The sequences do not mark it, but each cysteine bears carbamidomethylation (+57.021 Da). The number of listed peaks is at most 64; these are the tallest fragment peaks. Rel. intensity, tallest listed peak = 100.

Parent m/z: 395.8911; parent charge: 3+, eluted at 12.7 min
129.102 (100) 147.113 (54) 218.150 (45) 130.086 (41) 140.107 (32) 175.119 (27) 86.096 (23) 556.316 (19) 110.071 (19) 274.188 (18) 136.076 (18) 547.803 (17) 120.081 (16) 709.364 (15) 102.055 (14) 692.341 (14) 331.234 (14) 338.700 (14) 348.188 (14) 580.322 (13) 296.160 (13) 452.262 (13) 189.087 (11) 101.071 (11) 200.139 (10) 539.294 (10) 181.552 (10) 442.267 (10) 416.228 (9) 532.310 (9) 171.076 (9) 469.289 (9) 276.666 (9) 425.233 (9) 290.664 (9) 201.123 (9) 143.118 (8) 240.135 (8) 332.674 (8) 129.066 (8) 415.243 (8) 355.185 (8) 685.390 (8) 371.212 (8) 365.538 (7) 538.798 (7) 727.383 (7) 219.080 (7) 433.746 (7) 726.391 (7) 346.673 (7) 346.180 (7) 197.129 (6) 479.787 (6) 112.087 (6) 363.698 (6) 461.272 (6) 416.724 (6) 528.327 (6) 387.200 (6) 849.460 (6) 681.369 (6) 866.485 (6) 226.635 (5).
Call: EK[+56.0262]RQEQIAK
Posterior probability: 85%
Competing matches: none of these [15%]
Modifications: propionylation on K2
Chemical formula: C50H88N16O17
Monoisotopic mass: 1184.6513 Da
Bond coverage: 4 of 8
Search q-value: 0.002
Species: Homo sapiens
Interpreted peaks:
- y1, 147.113
- y2, 218.150
- y3, 331.234
- b5, 727.383
- y1-H2O, 129.102
- y1-NH3, 130.086
- y2-H2O, 200.139
- y2-NH3, 201.123
- y4-NH3, 442.267
- b2-H2O, 296.160
- b3-H2O, 452.262
- b3-H2O++, 226.635
- b4-H2O, 580.322
- b4-H2O++, 290.664
- b5-H2O, 709.364
- b5-H2O++, 355.185
- a1, 102.055
- K[+56.0262]RQ internal, 469.289
- immonium L/I, 86.096
- immonium Q, 101.071
- immonium R-NH3, 112.087

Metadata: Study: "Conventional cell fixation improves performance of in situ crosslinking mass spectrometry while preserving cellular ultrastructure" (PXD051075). The study's record names Escherichia coli and Homo sapiens. Sample details: strain: A549; material: cells; treatment: 4% formaldehyde fixation; dose: 1 mM labeling reagent; time: 30 min labeling; medium: Ham's F-12K with 10% FBS. Protease: trypsin. Fragment spectra were generated by HCD and measured on Orbitrap Eclipse.